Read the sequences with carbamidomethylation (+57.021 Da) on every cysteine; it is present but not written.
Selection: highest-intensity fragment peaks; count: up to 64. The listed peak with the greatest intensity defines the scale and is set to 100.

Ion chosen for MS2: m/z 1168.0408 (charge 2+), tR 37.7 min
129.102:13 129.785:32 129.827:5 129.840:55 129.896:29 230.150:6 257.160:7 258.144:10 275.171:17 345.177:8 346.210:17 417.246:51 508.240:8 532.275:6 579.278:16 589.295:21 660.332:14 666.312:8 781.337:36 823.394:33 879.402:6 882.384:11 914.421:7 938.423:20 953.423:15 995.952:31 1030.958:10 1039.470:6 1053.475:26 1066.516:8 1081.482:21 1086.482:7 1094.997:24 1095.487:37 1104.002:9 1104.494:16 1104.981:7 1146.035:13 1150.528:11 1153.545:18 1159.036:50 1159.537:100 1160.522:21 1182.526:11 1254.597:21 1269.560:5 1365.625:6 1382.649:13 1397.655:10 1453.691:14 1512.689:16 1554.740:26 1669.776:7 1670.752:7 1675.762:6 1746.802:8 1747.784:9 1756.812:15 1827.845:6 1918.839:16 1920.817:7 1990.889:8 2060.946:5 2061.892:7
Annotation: {"y2 +QK": 275.171, "y3 +A": 346.210, "y4 +A": 417.246, "y5 +D": 532.275, "y6 +G": 589.295, "y7 +A": 660.332, "y8 +Y": 823.394, "y9 +D": 938.423, "y10 +K": 1066.516, "y11 +S": 1153.545, "y12 +T": 1254.597, "y13 +Q": 1382.649, "y14 +A": 1453.691, "y15 +T": 1554.740, "y16 +D": 1669.776, "y17 +S": 1756.812, "y18 +A": 1827.845, "y18^2": 914.421, "y19 +Y": 1990.889, "y19^2": 995.952, "y20^2 +D": 1053.475, "b2 +TK": 230.150, "b3 +D": 345.177, "b4 +Y": 508.240, "b5 +A": 579.278, "b6 +S": 666.312, "b7 +D": 781.337, "b8 +T": 882.384, "b9 +A": 953.423, "b10 +Q": 1081.482, "b11 +T": 1182.526, "b12 +S": 1269.560, "b13 +K": 1397.655, "b14 +D": 1512.689, "b15 +Y": 1675.762, "b16 +A": 1746.802, "b18 +GD": 1918.839, "b20^2 +AA": 1030.958, "b21^2 +Q": 1094.997, "y1-H2O": 129.102, "y2-H2O": 257.160, "y2-NH3": 258.144, "y13-NH3": 1365.625, "b21-NH3^2": 1086.482, "precursor-H2O^2": 1159.036, "precursor-NH3^2": 1159.537}
Candidate: TKDYASDTAQTSKDYAGDAAQK
ID confidence: 99%
Alternatives: -
Theoretical neutral mass: 2334.0612 Da | Share of listed intensity explained: 74% | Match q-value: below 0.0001 | Measured neutral mass: 2334.067 Da | Residues the ladder does not order: T1-K2

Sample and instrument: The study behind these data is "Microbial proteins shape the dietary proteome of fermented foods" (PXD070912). Recorded for this sample: material: tempeh; extract: SDS lysate, S-Trap tryptic peptides. Enzymatic digestion was performed using trypsin. MS/MS on Orbitrap Exploris 480, fragmentation by HCD.